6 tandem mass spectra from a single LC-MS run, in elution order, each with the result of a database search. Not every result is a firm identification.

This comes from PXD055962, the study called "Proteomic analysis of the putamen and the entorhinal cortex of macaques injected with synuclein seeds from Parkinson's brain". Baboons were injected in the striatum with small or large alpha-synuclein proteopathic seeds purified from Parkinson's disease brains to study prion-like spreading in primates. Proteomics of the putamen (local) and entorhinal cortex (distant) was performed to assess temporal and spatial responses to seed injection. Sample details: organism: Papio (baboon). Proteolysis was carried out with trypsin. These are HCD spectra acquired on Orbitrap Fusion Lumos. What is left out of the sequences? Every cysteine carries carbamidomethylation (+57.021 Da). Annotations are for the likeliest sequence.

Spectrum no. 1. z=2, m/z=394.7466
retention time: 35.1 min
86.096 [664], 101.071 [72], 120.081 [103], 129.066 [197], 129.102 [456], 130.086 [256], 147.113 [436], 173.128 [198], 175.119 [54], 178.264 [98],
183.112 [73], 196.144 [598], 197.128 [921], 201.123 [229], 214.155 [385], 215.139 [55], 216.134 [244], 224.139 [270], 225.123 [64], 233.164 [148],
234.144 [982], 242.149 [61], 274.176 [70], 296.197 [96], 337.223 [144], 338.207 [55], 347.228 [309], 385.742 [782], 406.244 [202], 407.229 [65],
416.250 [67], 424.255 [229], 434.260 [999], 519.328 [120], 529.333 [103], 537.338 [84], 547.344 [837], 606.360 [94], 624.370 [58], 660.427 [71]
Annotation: 434.260: y4 | 234.144: y2 | 547.344: y5 | 385.742: precursor-H2O^2+ | 86.096: L/I immonium | 129.102: y1-H2O | 147.113: y1 | 214.155: a2 | 347.228: y3 | 224.139: b2-H2O | 130.086: y1-NH3 | 216.134: y2-H2O | 201.123: internal LS | 424.255: b4-H2O | 173.128: internal LS-CO | 337.223: b3-H2O | 529.333: y5-H2O | 537.338: b5-H2O | 183.112: internal LS-H2O | 101.071: a1 | 660.427: y6 | 274.176: y5^2+ | 416.250: y4-H2O | 225.123: b2-NH3 | 242.149: b2 | 624.370: b6-H2O | 338.207: b3-NH3
Match: QILSLSK (fairly high)

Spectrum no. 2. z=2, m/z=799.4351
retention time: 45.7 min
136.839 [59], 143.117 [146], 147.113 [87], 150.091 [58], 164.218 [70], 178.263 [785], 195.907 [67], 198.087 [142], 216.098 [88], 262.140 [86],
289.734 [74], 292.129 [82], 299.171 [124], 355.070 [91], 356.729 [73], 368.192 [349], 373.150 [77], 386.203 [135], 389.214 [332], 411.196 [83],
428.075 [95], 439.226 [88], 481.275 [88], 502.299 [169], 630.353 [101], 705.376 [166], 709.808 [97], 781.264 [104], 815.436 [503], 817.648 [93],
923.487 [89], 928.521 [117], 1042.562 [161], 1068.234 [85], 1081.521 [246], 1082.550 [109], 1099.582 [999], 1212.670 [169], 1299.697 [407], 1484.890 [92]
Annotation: 1099.582: y11 | 815.436: y8 | 1299.697: y13 | 368.192: b4-H2O | 389.214: y4 | 502.299: y5 | 1212.670: y12 | 705.376: y14-H2O^2+ | 1042.562: y10 | 143.117: a2 | 198.087: internal QS-H2O | 386.203: b4 | 299.171: b3 | 928.521: y9 | 1082.550: y11-NH3 | 630.353: y6 | 216.098: internal QS | 481.275: b5-H2O | 147.113: y1
Match: AVQSIGNLGQQLGQGK (high)

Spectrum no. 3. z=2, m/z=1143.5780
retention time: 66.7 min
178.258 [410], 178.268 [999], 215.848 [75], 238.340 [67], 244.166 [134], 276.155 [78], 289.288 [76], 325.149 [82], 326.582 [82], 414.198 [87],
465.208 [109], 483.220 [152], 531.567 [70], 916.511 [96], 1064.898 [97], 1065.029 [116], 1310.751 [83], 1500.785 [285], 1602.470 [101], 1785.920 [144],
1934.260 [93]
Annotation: 1500.785: y14 | 483.220: b6-H2O | 1785.920: y17 | 244.166: y2 | 916.511: y8 | 325.149: b4-H2O
Match: SAPSSAPSTPLSTDAPEFLSVPK (low)

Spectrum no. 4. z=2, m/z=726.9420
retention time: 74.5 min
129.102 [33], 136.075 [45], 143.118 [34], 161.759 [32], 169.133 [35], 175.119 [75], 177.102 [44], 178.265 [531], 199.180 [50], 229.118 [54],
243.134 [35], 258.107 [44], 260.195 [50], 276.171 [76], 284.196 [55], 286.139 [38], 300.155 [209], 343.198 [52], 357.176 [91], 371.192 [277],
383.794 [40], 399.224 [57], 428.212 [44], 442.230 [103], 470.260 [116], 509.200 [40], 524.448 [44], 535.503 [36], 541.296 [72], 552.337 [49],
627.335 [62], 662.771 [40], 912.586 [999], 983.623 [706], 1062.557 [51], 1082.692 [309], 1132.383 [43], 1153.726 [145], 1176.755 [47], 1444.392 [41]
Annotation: 912.586: y8 | 983.623: y9 | 1082.692: y10 | 371.192: b4 | 300.155: b3 | 1153.726: y11 | 470.260: b5 | 175.119: y1 | 541.296: b6 | 399.224: internal DIAV | 284.196: internal IAV | 229.118: internal DI | 343.198: a4
Match: ADIAVAPLTITLVR (fairly high)

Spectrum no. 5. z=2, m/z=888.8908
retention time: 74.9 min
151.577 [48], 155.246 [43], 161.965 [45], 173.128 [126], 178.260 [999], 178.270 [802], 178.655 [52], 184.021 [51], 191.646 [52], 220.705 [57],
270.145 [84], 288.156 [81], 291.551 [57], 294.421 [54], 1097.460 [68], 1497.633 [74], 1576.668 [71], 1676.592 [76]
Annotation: 173.128: a2 | 270.145: b3-H2O | 288.156: b3 | 1497.633: b12-H2O | 1576.668: y12 | 1097.460: y8
Match: TVSMFNWDEYIEDK (low)

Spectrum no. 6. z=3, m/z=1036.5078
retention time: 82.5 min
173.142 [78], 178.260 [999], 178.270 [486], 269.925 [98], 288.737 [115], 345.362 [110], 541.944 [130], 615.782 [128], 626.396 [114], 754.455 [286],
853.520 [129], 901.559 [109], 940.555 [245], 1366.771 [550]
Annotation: 1366.771: y14 | 754.455: y8 | 940.555: y10 | 853.520: y9 | 626.396: y6
Match: MDQFEGPPANYINTYPTDLSVGAGPAILR (low)